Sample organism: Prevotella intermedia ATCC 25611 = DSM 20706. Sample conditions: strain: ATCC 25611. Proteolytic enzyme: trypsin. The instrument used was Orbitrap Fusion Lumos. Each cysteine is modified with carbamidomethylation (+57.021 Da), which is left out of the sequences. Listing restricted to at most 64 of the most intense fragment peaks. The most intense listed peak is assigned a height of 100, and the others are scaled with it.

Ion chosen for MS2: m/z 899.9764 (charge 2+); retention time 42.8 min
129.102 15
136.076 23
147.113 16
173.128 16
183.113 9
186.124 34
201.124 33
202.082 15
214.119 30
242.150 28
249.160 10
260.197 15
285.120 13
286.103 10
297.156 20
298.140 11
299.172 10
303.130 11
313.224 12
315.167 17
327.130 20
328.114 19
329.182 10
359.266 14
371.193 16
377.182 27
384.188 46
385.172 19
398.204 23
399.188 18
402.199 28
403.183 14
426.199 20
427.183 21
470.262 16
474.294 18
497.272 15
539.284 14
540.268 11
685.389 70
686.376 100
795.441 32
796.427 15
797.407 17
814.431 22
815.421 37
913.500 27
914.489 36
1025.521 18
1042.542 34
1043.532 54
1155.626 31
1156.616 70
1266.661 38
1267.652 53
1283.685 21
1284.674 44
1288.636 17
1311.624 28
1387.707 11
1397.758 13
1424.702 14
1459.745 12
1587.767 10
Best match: VTNSIQLEVEPN[+0.9840]DVIK
Reliability: 0.95
Calculated mass: 1797.9360 Da | Precursor error: +1.2 ppm | Intensity explained: 61% | Backbone bonds with an ion: 13 of 15 | Measured neutral mass: 1797.938 Da | Stretches of unproven order: V1-T2, P11-N12
Peak labels: 129.102 [y1-H2O+], 147.113 [y1+], 173.128 [a2+], 183.113 [b2-H2O+], 201.124 [b2+], 202.082 [internal NS], 242.150 [internal IQ], 260.197 [y2+], 285.120 [internal TNS-H2O], 297.156 [b3-H2O+], 298.140 [b3-NH3+], 303.130 [internal TNS], 315.167 [b3+], 328.114 [internal PN[+0.9840]D], 329.182 [internal SIQ], 359.266 [y3+], 371.193 [internal QLE], 384.188 [b4-H2O+], 385.172 [b4-NH3+], 402.199 [b4+], 427.183 [internal PN[+0.9840]DV], 470.262 [internal QLEV], 474.294 [y4+], 497.272 [b5-H2O+], 540.268 [internal PN[+0.9840]DVI], 686.376 [y6+], 797.407 [y7-H2O+], 815.421 [y7+], 914.489 [y8+], 1025.521 [y9-H2O+], 1043.532 [y9+], 1156.616 [y10+], 1266.661 [y11-H2O+], 1267.652 [y11-NH3+], 1284.674 [y11+], 1397.758 [y12+]